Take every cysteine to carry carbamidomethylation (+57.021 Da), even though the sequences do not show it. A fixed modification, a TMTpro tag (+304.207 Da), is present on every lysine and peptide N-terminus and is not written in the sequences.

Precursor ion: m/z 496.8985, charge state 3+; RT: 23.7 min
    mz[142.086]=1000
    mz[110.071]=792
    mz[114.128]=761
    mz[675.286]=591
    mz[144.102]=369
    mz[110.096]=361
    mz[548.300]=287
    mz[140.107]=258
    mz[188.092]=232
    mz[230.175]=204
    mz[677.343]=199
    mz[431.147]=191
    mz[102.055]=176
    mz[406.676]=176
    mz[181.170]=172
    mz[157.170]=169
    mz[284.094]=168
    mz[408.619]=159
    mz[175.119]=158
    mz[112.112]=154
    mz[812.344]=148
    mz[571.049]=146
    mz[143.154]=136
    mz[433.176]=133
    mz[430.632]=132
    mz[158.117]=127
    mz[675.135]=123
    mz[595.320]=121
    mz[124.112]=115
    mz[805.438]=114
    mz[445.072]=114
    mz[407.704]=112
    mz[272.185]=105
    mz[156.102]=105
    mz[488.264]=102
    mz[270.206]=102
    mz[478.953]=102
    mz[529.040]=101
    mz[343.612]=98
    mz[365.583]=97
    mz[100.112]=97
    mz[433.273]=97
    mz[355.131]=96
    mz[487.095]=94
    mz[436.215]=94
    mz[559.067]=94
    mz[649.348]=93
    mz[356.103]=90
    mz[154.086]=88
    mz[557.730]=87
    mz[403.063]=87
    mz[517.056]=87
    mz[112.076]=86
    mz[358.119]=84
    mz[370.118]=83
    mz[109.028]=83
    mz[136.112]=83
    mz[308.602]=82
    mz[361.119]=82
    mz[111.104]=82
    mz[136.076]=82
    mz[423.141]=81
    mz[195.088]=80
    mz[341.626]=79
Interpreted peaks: 175.119 = y1; 675.286 = y5; 812.344 = y6; 406.676 = y6²⁺; 433.273 = b1; 548.300 = b2; 677.343 = b3; 407.704 = b4²⁺; 436.215 = b5²⁺; 557.730 = b6²⁺; 649.348 = a3; 102.055 = immonium E; 110.071 = immonium H; 136.076 = immonium Y
Peptide: QDEHGY[Phospho]ISR 0.99
Calculated mass: 1487.6731 Da | Precursor mass error: +0.4 ppm | Explained intensity: 28% | Bonds covered: 7 of 8 | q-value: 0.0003 | Protein match: Heat shock protein beta-1 (HSPB1, P04792) | Species: Homo sapiens | Measured neutral mass: 1487.674 Da

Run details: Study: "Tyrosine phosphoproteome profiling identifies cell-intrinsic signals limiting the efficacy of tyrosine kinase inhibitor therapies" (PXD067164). Source species: Homo sapiens. Urea lysis, reduction/alkylation, trypsin digestion, C18 desalting, TMTpro labelling and pooling, anti-phosphotyrosine (4G10, PT-66) immunoprecipitation plus Fe-NTA enrichment; 140-min C18 nanoLC gradient, DDA on Orbitrap Exploris 480. Sample conditions: material: cultured cancer cells; medium: RPMI-1640 with 10% FBS; extract: phosphotyrosine peptide immunoprecipitation then Fe-NTA enrichment. For digestion, trypsin was used. The spectra come from Orbitrap Exploris 480, and fragmentation was by HCD.